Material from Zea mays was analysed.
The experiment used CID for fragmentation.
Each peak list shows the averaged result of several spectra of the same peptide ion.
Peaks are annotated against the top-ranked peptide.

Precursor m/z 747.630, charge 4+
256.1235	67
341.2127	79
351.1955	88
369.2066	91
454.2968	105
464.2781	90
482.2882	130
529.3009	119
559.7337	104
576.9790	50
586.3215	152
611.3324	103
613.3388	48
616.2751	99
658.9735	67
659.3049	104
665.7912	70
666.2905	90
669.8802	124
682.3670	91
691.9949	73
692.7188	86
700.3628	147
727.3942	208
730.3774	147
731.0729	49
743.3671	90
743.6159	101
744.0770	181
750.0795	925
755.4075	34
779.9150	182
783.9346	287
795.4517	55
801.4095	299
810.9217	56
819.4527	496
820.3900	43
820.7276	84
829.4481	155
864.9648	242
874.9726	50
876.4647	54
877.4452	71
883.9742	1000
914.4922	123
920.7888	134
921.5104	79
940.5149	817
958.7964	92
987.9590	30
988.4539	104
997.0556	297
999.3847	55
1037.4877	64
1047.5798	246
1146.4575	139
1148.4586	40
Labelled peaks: {"y_5": 529.3009, "y_6 +G": 586.3215, "y_7 +N": 700.3628, "y_8 +T": 801.4095, "y_9 +I": 914.4922, "y_14 2+": 730.3774, "y_15 2+ +V": 779.9150, "y_16 2+ +V": 829.4481, "y_17 2+ +A": 864.9648, "y_17 3+": 576.9790, "y_18 2+ +I": 921.5104, "y_27 3+": 958.7964, "b_9": 999.3847, "b_10 +F": 1146.4575, "b_12 2+ +IA": 665.7912, "b_18 2+": 987.9590, "b_18 3+": 658.9735, "b_19 2+ +V": 1037.4877, "b_19 3+": 691.9949, "b_23 3+": 820.3900, "precursor-NH3 4+": 743.3671, "AVVA internal": 341.2127, "b_18 3+ M+1": 659.3049, "b_12 2+ M+1": 666.2905, "precursor-NH3 4+ M+1": 743.6159, "b_23 3+ M+1": 820.7276}
Assignment: IDMGC[+57.0215]HIDGFIAVVAHTHVITNGPVTGR 0.90
Calculated monoisotopic mass: 2986.4906 Da
Matched intensity: 31%
Order not fixed by the main ion series: D2-G9, A15-H18, P24-R28